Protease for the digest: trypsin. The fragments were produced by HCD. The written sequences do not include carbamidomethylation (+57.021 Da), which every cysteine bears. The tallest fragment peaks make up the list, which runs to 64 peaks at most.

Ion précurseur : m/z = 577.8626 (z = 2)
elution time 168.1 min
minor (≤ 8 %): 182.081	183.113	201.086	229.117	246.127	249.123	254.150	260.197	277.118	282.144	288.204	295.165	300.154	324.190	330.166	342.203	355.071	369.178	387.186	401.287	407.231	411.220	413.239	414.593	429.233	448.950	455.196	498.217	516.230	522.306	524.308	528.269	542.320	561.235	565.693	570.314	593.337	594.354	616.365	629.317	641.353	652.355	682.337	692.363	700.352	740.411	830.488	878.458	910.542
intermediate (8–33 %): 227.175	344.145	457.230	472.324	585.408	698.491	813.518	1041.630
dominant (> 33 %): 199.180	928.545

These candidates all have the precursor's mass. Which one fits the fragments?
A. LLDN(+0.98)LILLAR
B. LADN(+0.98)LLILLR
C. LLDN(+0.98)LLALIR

C
Matching the b and y ions to the spectrum gives 10 for A, 6 for B and 12 for C.

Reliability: 0.99
Marked peaks: a2 199.180, b2 227.175, internal-LD 229.117, y2 288.204, b3-H2O 324.190, b3 342.203, internal-LDN(+0.98) 344.145, y3 401.287, internal-N(+0.98)LLA 413.239, a4 429.233, b4 457.230, y4 472.324, a5 542.320, b5 570.314, y5 585.408, y6 698.491, y7 813.518, y8-H2O 910.542, y8 928.545, y9 1041.630